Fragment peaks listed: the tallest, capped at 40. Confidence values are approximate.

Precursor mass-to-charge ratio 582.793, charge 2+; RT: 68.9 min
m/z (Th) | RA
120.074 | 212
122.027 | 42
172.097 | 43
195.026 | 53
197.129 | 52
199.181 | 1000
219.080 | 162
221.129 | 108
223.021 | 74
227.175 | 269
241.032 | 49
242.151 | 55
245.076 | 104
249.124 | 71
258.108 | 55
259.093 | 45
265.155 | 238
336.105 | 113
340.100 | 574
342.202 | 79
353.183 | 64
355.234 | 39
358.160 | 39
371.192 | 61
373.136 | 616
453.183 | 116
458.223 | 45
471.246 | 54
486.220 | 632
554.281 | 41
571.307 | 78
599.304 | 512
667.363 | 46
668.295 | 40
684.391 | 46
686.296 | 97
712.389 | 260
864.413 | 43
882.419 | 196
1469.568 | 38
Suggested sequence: QLEEEGITFV
Probability: 90%
Formula: C52H81N11O19 | Matched intensity: 12% | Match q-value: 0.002 | From protein: SEC14-like protein 1 (SEC14L1, Q92503) | Residues whose order the peaks leave open: Q1-L2, E4-G6, I7-T8, F9-V10
Annotation:
- 265.16: y(2) +FV
- 242.15: b(2) +QL
- 371.19: b(3) +E
- 686.30: b(6) +EEG
- 353.18: b(3)-H2O
- 668.30: b(6)-H2O
- 882.42: b(8)-H2O

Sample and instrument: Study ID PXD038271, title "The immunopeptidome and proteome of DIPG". Taxon: Homo sapiens. Recorded for this sample: strain: SU-DIPG35; material: cultured cells; health: diffuse intrinsic pontine glioma; medium: tumor stem medium; extract: HLA-A2 peptide pull-down (BB7.2); method: Q Exactive Plus, nanoLC-MS/MS DDA. The peptides went into the measurement without being digested by a protease.